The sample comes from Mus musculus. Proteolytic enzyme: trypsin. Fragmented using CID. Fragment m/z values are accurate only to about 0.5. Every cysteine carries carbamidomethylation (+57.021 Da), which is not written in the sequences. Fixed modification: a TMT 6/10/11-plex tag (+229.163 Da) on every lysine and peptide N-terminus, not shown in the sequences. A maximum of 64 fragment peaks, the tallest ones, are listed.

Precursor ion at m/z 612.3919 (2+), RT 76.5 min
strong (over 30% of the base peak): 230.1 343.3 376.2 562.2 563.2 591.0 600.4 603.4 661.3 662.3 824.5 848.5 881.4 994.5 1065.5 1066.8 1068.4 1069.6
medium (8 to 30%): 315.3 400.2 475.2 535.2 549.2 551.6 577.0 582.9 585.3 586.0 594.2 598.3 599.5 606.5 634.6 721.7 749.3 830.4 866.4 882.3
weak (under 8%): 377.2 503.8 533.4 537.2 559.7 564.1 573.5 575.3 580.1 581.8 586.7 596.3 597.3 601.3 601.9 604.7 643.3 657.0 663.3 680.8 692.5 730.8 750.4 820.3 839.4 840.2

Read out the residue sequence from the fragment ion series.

The precursor m/z of 612.3919 at charge 2+ translates to a neutral mass of 1222.769 Da.

y ions read from the C-terminal end; the starting point is water plus a proton (19.018):
y1 376.2: +357.2 = K(+229.16)
y2 475.2: +99.0 = V
y3 562.2: +87.0 = S
y4 661.3: +99.1 = V
y5 824.5: +163.2 = Y
y6 881.4: +56.9 = G
Between the last y ion and the whole peptide (MH+): 342.4 = L/I with the terminal +229.16

The b ladder begins at 1.007 (a proton) and is read from the N-terminus:
b1 343.3: +342.3 = L/I with the terminal +229.16
b2 400.2: +56.9 = G
b4 662.3: +262.1 = a mass that would fit D + F, or D + M(+15.99), or M + M, or V + Y
b5 749.3: +87.0 = S
b6 848.5: +99.2 = V
Delta (MH+ - H2O - last b): 357.3 = K(+229.16)

Result: LGYVSVK, 1222.769 Da (calculated). The mass differences alone cannot distinguish L from I.

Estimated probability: 99%
Peaks accounted for:
315.3: a1
343.3: b1
376.2: y1
377.2: y1 13C
400.2: b2
475.2: y2
535.2: a3
562.2: y3
603.4: prec-H2O²⁺
643.3: y4-H2O
661.3: y4
662.3: b4
663.3: b4 13C
749.3: b5
750.4: b5 13C
820.3: a6
824.5: y5
830.4: b6-H2O
848.5: b6
881.4: y6
882.3: y6 13C